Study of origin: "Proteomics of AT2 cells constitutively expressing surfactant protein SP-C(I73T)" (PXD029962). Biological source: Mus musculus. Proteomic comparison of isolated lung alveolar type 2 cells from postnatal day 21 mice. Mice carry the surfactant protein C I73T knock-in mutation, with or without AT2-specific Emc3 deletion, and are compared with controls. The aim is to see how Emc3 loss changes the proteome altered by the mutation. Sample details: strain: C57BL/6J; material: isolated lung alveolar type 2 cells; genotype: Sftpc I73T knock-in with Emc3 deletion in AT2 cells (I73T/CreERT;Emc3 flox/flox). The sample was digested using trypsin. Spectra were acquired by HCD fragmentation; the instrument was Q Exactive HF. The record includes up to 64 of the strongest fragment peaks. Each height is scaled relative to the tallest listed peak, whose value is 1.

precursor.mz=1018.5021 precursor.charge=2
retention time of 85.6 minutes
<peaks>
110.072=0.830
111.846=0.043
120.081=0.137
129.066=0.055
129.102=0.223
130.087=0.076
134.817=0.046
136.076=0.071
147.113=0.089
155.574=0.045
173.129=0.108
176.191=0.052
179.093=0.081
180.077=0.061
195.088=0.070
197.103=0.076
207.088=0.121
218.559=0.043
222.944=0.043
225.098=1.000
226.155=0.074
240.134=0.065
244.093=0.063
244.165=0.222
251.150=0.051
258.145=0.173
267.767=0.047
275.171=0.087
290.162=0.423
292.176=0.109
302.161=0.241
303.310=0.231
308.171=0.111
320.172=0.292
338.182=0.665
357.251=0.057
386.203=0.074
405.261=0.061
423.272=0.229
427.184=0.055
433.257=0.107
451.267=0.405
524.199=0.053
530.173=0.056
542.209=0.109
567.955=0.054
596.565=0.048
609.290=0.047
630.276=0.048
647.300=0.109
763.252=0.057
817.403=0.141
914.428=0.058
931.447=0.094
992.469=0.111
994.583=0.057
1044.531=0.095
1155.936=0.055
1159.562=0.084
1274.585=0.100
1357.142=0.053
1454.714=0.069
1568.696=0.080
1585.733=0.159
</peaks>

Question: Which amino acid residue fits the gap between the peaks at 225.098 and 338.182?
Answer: The gap comes to 113.084. The residue that fits is leucine or isoleucine (L/I), residue mass 113.084.

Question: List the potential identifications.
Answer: HSILPVDDDINGLNEEQK
Chance of being right: 0.99
Runners-up: n/a

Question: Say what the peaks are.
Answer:
110.072,imm H
129.102,y1-18
130.087,y1-17
147.113,y1
197.103,a2
207.088,b2-18
225.098,b2
244.093,int NE
258.145,y2-17
275.171,y2
320.172,b3-18
338.182,b3
386.203,y3-18
423.272,a4
427.184,int PVDD
433.257,b4-18
451.267,b4
542.209,int PVDDD
630.276,y5-17
647.300,y5
817.403,y7
914.428,y8-17
931.447,y8
992.469,b9
1044.531,y9
1159.562,y10
1274.585,y11
1568.696,y14-17
1585.733,y14

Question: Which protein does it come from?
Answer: Isovaleryl-CoA dehydrogenase, mitochondrial (Ivd, Q9JHI5), residues 31 to 48.

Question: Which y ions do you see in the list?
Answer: y1, y2, y5, y7, y8, y9, y10, y11 and y14.

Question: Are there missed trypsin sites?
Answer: No missed sites.